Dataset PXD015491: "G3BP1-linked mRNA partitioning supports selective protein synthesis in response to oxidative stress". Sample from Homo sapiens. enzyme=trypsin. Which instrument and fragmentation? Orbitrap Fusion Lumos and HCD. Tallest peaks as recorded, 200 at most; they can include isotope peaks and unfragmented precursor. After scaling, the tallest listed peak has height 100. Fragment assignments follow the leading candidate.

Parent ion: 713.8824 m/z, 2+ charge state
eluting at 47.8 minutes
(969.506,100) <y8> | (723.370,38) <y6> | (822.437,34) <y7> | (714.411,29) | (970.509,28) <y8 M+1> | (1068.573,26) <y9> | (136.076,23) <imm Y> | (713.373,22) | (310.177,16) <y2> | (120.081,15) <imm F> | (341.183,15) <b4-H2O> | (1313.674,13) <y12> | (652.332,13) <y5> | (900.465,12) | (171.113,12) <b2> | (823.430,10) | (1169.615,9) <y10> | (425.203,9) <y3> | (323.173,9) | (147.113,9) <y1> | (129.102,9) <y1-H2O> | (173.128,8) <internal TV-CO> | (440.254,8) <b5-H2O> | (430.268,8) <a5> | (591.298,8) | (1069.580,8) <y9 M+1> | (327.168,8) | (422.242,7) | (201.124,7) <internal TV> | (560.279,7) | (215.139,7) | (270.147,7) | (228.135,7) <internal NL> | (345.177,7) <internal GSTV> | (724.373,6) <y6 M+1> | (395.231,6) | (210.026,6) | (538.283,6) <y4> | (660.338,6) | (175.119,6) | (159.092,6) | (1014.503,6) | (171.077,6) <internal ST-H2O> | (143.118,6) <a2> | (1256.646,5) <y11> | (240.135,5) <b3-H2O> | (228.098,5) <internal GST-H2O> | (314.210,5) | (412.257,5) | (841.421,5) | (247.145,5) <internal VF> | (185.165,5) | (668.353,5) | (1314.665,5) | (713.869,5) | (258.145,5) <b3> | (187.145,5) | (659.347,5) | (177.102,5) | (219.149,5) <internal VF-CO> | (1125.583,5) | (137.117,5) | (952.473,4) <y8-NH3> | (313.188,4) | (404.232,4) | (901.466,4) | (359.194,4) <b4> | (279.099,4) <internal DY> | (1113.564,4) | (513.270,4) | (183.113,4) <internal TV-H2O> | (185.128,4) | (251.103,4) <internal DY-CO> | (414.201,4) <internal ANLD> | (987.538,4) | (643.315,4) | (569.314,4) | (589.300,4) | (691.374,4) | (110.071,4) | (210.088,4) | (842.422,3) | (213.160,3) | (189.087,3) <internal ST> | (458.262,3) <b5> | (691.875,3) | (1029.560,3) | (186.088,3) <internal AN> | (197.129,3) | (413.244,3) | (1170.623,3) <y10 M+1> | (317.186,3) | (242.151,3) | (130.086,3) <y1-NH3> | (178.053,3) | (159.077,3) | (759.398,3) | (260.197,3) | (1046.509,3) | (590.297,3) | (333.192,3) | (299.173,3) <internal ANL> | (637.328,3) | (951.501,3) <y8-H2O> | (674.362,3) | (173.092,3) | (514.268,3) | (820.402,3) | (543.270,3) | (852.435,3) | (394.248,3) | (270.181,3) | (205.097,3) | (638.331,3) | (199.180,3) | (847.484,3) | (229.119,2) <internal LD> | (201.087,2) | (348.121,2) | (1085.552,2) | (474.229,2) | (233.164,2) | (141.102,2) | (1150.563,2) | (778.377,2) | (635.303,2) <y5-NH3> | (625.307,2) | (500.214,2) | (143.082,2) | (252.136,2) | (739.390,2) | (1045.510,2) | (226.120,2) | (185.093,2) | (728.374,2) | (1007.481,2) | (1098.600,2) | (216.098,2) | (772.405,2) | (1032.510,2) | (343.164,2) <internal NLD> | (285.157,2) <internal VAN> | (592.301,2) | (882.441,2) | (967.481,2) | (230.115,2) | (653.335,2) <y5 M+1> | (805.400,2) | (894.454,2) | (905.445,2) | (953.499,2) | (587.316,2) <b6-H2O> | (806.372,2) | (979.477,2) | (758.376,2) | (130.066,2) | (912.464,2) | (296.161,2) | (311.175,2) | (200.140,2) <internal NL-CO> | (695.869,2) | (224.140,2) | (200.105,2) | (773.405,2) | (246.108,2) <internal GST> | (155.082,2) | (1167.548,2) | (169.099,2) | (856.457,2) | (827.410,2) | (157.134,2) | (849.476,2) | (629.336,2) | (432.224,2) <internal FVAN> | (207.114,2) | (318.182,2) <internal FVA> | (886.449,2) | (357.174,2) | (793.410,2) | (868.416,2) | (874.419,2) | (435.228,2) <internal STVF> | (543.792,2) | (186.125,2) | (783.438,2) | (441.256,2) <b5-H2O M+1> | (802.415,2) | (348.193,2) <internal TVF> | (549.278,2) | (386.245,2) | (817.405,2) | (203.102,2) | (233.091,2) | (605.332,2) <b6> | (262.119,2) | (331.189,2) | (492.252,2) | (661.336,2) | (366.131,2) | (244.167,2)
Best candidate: LGSTVFVANLDYK (very strong, 99%)
Modified residues: none
Theoretical neutral mass: 1425.7504 Da
Precursor error: -0.1 ppm
Bond coverage: 12 of 12
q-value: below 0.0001
Organism: Homo sapiens
Observed mass: 1425.750 Da
Order not shown by the fragments: none